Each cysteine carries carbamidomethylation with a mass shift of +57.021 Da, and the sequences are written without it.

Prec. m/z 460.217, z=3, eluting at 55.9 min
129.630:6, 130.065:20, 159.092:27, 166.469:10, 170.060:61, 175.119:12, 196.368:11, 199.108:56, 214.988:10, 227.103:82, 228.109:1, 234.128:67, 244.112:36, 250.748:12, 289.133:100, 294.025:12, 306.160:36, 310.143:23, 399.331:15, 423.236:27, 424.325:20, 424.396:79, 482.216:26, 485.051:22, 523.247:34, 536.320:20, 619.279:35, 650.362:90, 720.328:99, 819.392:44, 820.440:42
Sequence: WFPEVTHFCR (prob. 99%)
Modified residues: only the fixed ones | Formula: C65H87N17O15S | Calculated mass: 1377.6288 Da | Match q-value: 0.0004 | Observed mass: 1377.629 Da
Peaks accounted for: y1 = 175.119, y3 = 482.216, y4 = 619.279, y4^2 = 310.143, y5 = 720.328, y6 = 819.392, y8^2 = 523.247, a2 = 306.160, imm. W = 159.092

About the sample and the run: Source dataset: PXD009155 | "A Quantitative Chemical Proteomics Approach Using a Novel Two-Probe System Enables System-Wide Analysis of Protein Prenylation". Species in the dataset: Homo sapiens and Mus musculus. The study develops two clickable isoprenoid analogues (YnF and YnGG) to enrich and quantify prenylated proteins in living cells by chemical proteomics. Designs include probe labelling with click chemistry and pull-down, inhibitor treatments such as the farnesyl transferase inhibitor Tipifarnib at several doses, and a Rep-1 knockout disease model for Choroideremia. enzyme=trypsin. The measurements were made on Q Exactive.